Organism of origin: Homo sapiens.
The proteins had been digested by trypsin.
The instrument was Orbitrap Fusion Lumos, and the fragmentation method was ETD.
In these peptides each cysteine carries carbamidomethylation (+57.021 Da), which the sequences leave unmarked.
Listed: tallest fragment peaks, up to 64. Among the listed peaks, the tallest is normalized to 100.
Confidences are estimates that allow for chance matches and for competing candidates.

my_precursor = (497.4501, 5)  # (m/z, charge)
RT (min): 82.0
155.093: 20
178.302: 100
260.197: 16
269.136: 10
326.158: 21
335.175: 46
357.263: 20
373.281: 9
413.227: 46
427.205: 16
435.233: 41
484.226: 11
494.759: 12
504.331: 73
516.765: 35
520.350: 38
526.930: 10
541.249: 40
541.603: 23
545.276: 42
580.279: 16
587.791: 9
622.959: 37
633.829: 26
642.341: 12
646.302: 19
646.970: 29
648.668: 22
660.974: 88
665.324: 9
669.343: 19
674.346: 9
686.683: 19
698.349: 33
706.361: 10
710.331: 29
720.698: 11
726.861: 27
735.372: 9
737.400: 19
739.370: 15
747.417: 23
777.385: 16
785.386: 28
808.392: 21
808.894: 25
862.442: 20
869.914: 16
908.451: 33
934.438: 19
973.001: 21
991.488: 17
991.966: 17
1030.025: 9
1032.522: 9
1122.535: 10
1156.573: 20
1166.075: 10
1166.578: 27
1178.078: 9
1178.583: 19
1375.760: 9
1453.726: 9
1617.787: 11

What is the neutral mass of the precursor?
The calculation (m/z − 1.00728) × 5 returns 2482.214 Da.

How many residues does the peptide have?
Length: 22 residues.

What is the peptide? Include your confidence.
1. HNGTGGKSIYGEKFEDENFILK (prob. 0.99)

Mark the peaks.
{"155.093": "c1", "260.197": "y2", "269.136": "c2", "326.158": "c3", "335.175": "c7^2", "357.263": "z3", "373.281": "y3", "427.205": "c4", "435.233": "c9^2", "484.226": "c5", "504.331": "z4", "516.765": "c10^2", "520.350": "y4", "541.249": "c6", "541.603": "c15^3", "545.276": "c11^2", "622.959": "c17^3", "633.829": "z10^2", "648.668": "z16^3", "660.974": "c18^3", "669.343": "c7", "686.683": "z18^3", "698.349": "z11^2", "726.861": "z12^2", "739.370": "z20^3", "747.417": "z6", "777.385": "z21^3", "785.386": "c21^3", "808.392": "z13^2", "808.894": "z13^2 isotope", "862.442": "z7", "908.451": "z15^2", "991.488": "z8", "1032.522": "c10", "1453.726": "z12+H"}